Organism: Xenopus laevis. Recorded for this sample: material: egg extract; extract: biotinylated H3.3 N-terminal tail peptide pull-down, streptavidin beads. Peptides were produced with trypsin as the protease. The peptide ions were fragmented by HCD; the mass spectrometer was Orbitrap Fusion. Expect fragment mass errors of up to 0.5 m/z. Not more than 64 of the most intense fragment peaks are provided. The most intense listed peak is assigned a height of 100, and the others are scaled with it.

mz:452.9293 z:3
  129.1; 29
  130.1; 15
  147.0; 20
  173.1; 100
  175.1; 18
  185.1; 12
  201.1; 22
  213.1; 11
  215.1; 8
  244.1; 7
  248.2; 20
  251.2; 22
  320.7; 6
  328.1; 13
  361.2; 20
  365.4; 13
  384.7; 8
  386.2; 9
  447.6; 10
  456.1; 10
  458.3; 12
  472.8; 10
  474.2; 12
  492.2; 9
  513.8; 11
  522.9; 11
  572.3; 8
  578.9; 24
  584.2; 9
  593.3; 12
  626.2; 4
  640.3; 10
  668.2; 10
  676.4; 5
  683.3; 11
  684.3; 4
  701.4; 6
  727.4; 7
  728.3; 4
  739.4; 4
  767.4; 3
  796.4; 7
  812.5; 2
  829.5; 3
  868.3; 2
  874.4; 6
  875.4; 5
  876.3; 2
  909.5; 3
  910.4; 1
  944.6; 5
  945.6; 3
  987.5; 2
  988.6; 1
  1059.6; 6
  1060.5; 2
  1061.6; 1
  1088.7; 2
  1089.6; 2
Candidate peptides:
#1 SLPDDKQVILTK: 99%
Elemental formula: C60H105N15O20
Calculated monoisotopic mass: 1355.7660 Da
Precursor error: +0.0 ppm
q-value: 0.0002
Protein: V-type proton ATPase subunit H (atp6v1h.L, Q5BIX5)
Residues: 53-64
Protein's organism: Xenopus laevis
Measured neutral mass: 1355.766 Da
Fragment matches: 129.1 is y1-H2O; 147.0 is y1; 173.1 is a2; 201.1 is b2; 248.2 is y2; 361.2 is y3; 386.2 is y10^3; 472.8 is y8^2; 474.2 is y4; 578.9 is y10^2; 701.4 is y6; 767.4 is b7-NH3; 829.5 is y7; 944.6 is y8; 945.6 is y8 iso1; 1059.6 is y9; 1060.5 is y9 iso1